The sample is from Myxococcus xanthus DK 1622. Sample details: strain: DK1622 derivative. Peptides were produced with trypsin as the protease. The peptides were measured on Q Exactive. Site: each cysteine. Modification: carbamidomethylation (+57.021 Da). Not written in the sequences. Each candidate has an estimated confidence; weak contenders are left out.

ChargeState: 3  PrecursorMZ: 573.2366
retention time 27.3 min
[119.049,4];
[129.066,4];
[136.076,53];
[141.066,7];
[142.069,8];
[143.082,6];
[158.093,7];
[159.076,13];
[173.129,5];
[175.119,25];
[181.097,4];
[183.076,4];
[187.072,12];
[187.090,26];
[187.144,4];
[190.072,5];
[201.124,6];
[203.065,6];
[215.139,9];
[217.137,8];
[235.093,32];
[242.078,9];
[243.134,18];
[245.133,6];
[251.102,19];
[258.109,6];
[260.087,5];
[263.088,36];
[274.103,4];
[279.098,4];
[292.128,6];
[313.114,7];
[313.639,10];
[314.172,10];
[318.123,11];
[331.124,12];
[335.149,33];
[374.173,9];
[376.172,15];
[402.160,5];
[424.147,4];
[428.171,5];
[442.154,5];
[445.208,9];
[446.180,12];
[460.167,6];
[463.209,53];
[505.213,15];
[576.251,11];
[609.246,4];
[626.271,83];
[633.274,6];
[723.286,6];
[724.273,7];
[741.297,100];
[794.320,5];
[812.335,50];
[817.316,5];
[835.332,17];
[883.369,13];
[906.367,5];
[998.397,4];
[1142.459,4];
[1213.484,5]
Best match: MMLEAGSDAADYQCR
Probability correct: 0.99
Chemical formula: C68H108N20O26S3 | Share of listed intensity explained: 88% | Bond coverage: 13 of 14 | Protein: Patatin-like phospholipase family protein (MXAN_4295, Q1D4F3) | Protein positions: 282-296 | Species: Myxococcus xanthus | Observed mass: 1716.688 Da
Marked peaks: 175.119 [y1+], 335.149 [y2+], 463.209 [y3+], 626.271 [y4+], 313.639 [y4++], 741.297 [y5+], 812.335 [y6+], 883.369 [y7+], 998.397 [y8+], 1142.459 [y10+], 1213.484 [y11+], 263.088 [b2+], 376.172 [b3+], 505.213 [b4+], 576.251 [b5+], 633.274 [b6+], 835.332 [b8+], 906.367 [b9+], 158.093 [y1-NH3+], 318.123 [y2-NH3+], 446.180 [y3-NH3+], 609.246 [y4-NH3+], 723.286 [y5-H2O+], 724.273 [y5-NH3+], 794.320 [y6-H2O+], 817.316 [b8-H2O+], 235.093 [a2+], 129.066 [int(AG)], 143.082 [int(AA)], 159.076 [int(DA-CO)], 187.072 [int(DA)], 203.065 [int(SD)], 215.139 [int(LE-CO)], 217.137 [int(ML-CO)], 242.078 [int(GSD-H2O)], 243.134 [int(LE)], 245.133 [int(ML)], 251.102 [int(DY-CO)], 258.109 [int(EAG)], 260.087 [int(GSD)], 274.103 [int(SDA)], 279.098 [int(DY)], 292.128 [int(YQ)], 314.172 [int(LEA)], 331.124 [int(AGSD)], 374.173 [int(MLE)], 445.208 [int(MLEA)], 136.076 [immonium Y]